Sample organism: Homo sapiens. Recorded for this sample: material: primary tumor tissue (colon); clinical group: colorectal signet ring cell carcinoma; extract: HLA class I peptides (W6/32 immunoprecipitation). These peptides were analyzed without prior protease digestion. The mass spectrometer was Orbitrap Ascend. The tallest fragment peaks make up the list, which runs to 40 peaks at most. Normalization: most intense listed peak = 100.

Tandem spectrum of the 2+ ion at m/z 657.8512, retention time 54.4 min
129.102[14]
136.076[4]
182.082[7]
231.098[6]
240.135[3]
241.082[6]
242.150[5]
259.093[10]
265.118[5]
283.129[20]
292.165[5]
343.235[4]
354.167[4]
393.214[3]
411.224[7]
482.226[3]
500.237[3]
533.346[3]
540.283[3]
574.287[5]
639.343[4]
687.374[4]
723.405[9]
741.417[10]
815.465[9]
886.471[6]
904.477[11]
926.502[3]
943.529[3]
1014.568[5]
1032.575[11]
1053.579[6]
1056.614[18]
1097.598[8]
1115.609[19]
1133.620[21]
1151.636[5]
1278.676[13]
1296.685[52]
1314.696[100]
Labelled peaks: 182.082 [y1 +Y]; 283.129 [y2 +T]; 411.224 [y3 +K]; 574.287 [y4 +Y]; 687.374 [y5 +I]; 815.465 [y6 +K]; 943.529 [y7 +Q]; 1056.614 [y8 +L]; 259.093 [b2 +EE]; 500.237 [b4 +LQ]; 741.417 [b6 +KI]; 904.477 [b7 +Y]; 1032.575 [b8 +K]; 1133.620 [b9 +T]; 265.118 [y2-H2O]; 393.214 [y3-H2O]; 926.502 [y7-NH3]; 241.082 [b2-H2O]; 354.167 [b3-H2O]; 482.226 [b4-H2O]; 723.405 [b6-H2O]; 886.471 [b7-H2O]; 1014.568 [b8-H2O]; 1115.609 [b9-H2O]; 231.098 [a2]; 1314.696 [prec]; 242.150 [int LQ]; 292.165 [int YK]; 533.346 [int KIYK]; 136.076 [Y immonium]
Best match: EELQKIYKTY
Certainty: almost certain, 99%
Other contenders: -
Modified residues: none
Formula: C61H95N13O19
Theoretical neutral mass: 1313.6867 Da
Cleavages seen: 8 of 9
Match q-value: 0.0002
Source protein: Sorting nexin-14 (SNX14, Q9Y5W7)
Organism: Homo sapiens
Measured neutral mass: 1313.688 Da
Residues whose order the peaks leave open: none